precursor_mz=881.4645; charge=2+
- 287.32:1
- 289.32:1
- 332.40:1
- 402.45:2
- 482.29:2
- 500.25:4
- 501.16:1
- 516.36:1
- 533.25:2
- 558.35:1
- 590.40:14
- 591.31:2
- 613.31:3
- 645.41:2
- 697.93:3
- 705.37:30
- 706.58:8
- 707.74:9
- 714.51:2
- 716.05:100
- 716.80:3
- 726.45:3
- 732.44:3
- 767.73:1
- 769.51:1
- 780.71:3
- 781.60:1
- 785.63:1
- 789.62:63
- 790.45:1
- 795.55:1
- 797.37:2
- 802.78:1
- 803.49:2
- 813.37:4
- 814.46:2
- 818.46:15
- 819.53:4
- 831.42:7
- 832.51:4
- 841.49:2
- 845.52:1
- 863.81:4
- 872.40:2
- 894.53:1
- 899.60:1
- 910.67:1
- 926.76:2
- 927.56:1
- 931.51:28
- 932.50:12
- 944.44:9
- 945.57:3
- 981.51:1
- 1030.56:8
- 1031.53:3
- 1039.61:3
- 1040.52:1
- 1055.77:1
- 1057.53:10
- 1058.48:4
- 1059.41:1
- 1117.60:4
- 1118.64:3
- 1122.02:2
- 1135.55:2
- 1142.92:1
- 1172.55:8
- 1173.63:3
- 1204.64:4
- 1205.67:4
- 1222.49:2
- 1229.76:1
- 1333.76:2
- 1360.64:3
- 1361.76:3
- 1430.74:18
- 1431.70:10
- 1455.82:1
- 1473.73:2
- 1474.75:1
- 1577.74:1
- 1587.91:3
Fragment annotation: [(533.25, "y(4)+"), (590.40, "y(5)+ +G"), (705.37, "y(6)+ +D"), (818.46, "y(7)+ +I"), (931.51, "y(8)+ +L"), (1030.56, "y(9)+ +V"), (1117.60, "y(10)+ +S"), (1204.64, "y(11)+ +S"), (1430.74, "y(13)+ +PE"), (716.05, "y(13)++"), (789.62, "y(14)++ +F"), (732.44, "b(7)+"), (831.42, "b(8)+ +V"), (944.44, "b(9)+ +L"), (1057.53, "b(10)+ +I"), (1172.55, "b(11)+ +D"), (1360.64, "b(13)+ +GM"), (1473.73, "b(14)+ +L"), (1587.91, "b(15)+ +N"), (813.37, "b(8)-H2O+"), (1039.61, "b(10)-H2O+"), (872.40, "parent-H2O++"), (591.31, "y(5)+ iso1"), (814.46, "b(8)-H2O+ iso1"), (819.53, "y(7)+ iso1"), (832.51, "b(8)+ iso1"), (932.50, "y(8)+ iso1"), (945.57, "b(9)+ iso1"), (1031.53, "y(9)+ iso1"), (1040.52, "b(10)-H2O+ iso1"), (1058.48, "b(10)+ iso1"), (1118.64, "y(10)+ iso1"), (1173.63, "b(11)+ iso1"), (1361.76, "b(13)+ iso1"), (1431.70, "y(13)+ iso1"), (1474.75, "b(14)+ iso1")]
Top candidate: ALFPESSVLIDGMLNR, probability 0.99
Modifications: none
Calculated mass: 1760.9131 Da
Precursor mass error: +0.8 ppm
Intensity explained: 80%
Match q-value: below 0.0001
Precursor neutral mass: 1760.914 Da
Stretches of unproven order: A1-L2, P4-E5

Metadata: Organisms in this study: Bathymodiolus thermophilus and Bathymodiolus azoricus. Conditions of this sample: material: gill tissue. For digestion, trypsin was used. Fragment masses are of low resolution, good to about 0.5 m/z.